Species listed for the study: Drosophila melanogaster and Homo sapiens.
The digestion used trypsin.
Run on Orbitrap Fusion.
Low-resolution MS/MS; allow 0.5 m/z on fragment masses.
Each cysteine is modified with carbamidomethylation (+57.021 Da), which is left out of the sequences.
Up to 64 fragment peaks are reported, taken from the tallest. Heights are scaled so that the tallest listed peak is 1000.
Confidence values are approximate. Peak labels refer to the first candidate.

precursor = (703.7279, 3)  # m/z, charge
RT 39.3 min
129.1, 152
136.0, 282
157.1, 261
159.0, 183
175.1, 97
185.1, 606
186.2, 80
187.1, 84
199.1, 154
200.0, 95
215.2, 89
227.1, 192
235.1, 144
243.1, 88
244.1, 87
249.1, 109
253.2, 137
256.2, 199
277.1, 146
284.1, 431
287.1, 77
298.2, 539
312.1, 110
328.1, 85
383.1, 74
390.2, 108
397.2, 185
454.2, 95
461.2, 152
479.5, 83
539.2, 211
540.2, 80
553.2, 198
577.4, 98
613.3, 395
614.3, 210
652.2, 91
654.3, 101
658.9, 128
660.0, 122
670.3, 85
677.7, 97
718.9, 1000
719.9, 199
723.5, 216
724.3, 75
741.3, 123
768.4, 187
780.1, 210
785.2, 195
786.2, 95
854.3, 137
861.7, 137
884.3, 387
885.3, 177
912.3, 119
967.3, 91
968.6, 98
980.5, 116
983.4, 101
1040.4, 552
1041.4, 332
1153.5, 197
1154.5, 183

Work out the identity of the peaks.
136.0 Imm-Y
159.0 Imm-W
175.1 y1
185.1 b2
298.2 b3
312.1 y2
383.1 a4
539.2 y4
540.2 y4 M+1
577.4 y10^2+
613.3 b11^2+
654.3 y5
670.3 y11^2+
718.9 y12^2+
768.4 y13^2+
785.2 y6
786.2 y6 M+1
884.3 y7
885.3 y7 M+1
983.4 y8
1040.4 y9
1041.4 y9 M+1
1153.5 y10

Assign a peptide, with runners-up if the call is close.
IALLYVPWLGVVMDNIHR
Confidence: 99%